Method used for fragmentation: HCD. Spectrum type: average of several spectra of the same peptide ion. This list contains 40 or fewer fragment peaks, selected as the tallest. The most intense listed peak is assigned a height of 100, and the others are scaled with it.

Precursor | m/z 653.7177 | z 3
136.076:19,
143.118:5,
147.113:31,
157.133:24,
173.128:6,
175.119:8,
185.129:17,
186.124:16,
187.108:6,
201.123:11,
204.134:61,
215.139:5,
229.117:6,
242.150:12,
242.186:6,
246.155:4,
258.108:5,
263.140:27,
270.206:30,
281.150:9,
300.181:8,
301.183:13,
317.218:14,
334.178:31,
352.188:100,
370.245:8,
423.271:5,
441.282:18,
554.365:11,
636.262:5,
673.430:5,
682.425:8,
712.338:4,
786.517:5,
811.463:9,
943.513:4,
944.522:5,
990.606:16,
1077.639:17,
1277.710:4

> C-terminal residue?
Lysine, i.e. K.

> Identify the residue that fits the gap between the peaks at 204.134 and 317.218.
Gap of 113.084 observed, consistent with residue mass 113.084 for leucine or isoleucine (L/I).

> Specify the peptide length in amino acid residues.
19 amino acid residues.

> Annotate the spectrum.
- y1+, 147.11
- int AL-CO, 157.13
- int SL-CO, 173.13
- int AL, 185.13
- y2-H2O+, 186.12
- y2-NH3+, 187.11
- int SL, 201.12
- y2+, 204.13
- b3+, 242.15
- int IK, 242.19
- int QE, 258.11
- y3+, 317.22
- b4+, 370.25
- b5-H2O+, 423.27
- b5+, 441.28
- b6+, 554.37
- y6+, 673.43
- b7+, 682.43
- y7+, 786.52
- b8+, 811.46
- y9+, 990.61
- y10+, 1077.64
- y12+, 1277.71

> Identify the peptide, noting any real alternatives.
AGIKALQEASGFIRSLLGK (prob. 99%)

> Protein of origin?
30S ribosome-binding factor (rbfA, P0A7G2), residues 67 to 85.